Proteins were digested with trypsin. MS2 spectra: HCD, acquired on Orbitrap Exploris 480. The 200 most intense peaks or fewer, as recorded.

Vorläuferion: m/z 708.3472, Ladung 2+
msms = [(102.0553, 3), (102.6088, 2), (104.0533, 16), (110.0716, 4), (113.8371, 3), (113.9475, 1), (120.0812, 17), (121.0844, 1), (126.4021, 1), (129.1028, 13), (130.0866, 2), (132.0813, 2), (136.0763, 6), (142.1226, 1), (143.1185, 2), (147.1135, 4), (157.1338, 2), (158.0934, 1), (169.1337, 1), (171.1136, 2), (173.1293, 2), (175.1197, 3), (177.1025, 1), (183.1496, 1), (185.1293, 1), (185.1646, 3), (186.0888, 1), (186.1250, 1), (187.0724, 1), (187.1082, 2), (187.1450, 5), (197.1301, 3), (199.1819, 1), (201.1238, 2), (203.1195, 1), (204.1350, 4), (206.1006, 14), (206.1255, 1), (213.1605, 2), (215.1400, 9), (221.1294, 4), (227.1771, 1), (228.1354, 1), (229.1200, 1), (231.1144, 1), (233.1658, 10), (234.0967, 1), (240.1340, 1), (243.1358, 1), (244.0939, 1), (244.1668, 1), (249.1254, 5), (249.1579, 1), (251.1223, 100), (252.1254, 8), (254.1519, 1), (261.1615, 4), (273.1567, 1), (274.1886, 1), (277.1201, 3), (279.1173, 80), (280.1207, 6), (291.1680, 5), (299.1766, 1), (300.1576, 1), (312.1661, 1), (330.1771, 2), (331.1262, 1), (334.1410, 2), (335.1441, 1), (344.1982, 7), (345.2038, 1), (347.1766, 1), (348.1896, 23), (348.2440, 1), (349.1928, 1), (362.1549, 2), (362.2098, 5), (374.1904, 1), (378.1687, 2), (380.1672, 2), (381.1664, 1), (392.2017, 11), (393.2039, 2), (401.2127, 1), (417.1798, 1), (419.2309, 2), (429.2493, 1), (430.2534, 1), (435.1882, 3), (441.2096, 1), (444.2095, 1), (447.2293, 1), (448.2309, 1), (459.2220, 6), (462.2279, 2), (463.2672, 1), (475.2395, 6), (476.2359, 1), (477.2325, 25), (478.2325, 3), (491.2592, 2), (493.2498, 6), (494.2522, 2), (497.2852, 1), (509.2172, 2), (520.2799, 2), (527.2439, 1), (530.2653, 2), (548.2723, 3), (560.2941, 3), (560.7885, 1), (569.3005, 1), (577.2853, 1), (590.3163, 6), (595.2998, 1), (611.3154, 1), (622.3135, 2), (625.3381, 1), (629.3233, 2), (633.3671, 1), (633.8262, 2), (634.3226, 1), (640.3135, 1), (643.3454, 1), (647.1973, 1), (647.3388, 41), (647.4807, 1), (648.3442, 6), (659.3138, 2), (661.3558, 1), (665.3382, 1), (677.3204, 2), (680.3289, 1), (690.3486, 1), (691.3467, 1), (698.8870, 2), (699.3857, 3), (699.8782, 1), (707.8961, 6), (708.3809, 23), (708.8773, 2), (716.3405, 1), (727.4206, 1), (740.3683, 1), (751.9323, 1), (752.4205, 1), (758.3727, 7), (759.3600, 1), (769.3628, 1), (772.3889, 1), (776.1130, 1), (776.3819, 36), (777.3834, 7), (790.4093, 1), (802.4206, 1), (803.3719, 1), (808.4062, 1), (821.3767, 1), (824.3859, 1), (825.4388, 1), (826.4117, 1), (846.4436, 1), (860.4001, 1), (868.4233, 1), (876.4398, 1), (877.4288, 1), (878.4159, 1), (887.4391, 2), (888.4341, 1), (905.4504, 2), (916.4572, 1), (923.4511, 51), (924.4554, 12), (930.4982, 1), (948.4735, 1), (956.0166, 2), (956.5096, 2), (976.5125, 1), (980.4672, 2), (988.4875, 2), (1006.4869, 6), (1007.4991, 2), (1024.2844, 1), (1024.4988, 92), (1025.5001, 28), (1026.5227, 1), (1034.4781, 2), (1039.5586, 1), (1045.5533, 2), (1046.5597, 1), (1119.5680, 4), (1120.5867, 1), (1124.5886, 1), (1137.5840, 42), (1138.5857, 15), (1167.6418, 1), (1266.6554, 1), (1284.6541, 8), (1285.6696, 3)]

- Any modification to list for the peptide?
  Modifications to report: none.

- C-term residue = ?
  K, lysine.

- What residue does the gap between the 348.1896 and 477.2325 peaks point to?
  With a residue mass of 129.0426, glutamate (E) matches the gap of 129.0429.

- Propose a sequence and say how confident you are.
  {"MFITFEGIEGSGK": 0.90}

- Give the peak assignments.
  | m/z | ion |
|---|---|
| 147.1135 | y1 |
| 204.1350 | y2 |
| 291.1680 | y3 |
| 348.1896 | y4 |
| 477.2325 | y5 |
| 590.3163 | y6 |
| 647.3388 | y7 |
| 776.3819 | y8 |
| 923.4511 | y9 |
| 462.2279 | y9++ |
| 1024.4988 | y10 |
| 1137.5840 | y11 |
| 569.3005 | y11++ |
| 1284.6541 | y12 |
| 279.1173 | b2 |
| 392.2017 | b3 |
| 493.2498 | b4 |
| 640.3135 | b5 |
| 769.3628 | b6 |
| 129.1028 | y1-H2O |
| 130.0866 | y1-NH3 |
| 186.1250 | y2-H2O |
| 187.1082 | y2-NH3 |
| 273.1567 | y3-H2O |
| 330.1771 | y4-H2O |
| 459.2220 | y5-H2O |
| 629.3233 | y7-H2O |
| 758.3727 | y8-H2O |
| 759.3600 | y8-NH3 |
| 1006.4869 | y10-H2O |
| 1119.5680 | y11-H2O |
| 560.2941 | y11-H2O++ |
| 633.8262 | y12-H2O++ |
| 374.1904 | b3-H2O |
| 475.2395 | b4-H2O |
| 622.3135 | b5-H2O |
| 251.1223 | a2 |
| 143.1185 | internal GI-CO |
| 171.1136 | internal GI |
| 187.0724 | internal EG |
| 187.1450 | internal IT-CO |
| 197.1301 | internal IT-H2O |
| 215.1400 | internal IT |
| 221.1294 | internal TF-CO |
| 231.1144 | internal TF-H2O |
| 233.1658 | internal FI-CO |
| 243.1358 | internal IE |
| 249.1254 | internal TF |
| 261.1615 | internal FI |
| 277.1201 | internal FE |
| 300.1576 | internal EGI |
| 331.1262 | internal EGSG |
| 334.1410 | internal FEG |
| 344.1982 | internal FIT-H2O |
| 362.2098 | internal FIT |
| 378.1687 | internal TFE |
| 435.1882 | internal TFEG |
| 447.2293 | internal FEGI |
| 102.0553 | immonium E |
| 104.0533 | immonium M |
| 120.0812 | immonium F |
| 121.0844 | immonium F isotope |
| 252.1254 | a2 isotope |
| 280.1207 | b2 isotope |
| 335.1441 | internal FEG isotope |
| 345.2038 | internal FIT-H2O isotope |
| 349.1928 | y4 isotope |
| 393.2039 | b3 isotope |
| 478.2325 | y5 isotope |
| 494.2522 | b4 isotope |
| 634.3226 | y12-H2O++ isotope |
| 648.3442 | y7 isotope |
| 777.3834 | y8 isotope |
| 924.4554 | y9 isotope |
| 1007.4991 | y10-H2O isotope |
| 1025.5001 | y10 isotope |
| 1138.5857 | y11 isotope |

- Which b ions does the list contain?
  b2, b3, b4, b5 and b6.

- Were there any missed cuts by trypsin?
  No site was missed.

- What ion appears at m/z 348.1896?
  m/z 348.1896 is due to y4, that is, the last 4 residues (GSGK), charge 1+.

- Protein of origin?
  Thymidylate kinase (tmk, Q72A57, Nitratidesulfovibrio vulgaris), residues 1 to 13.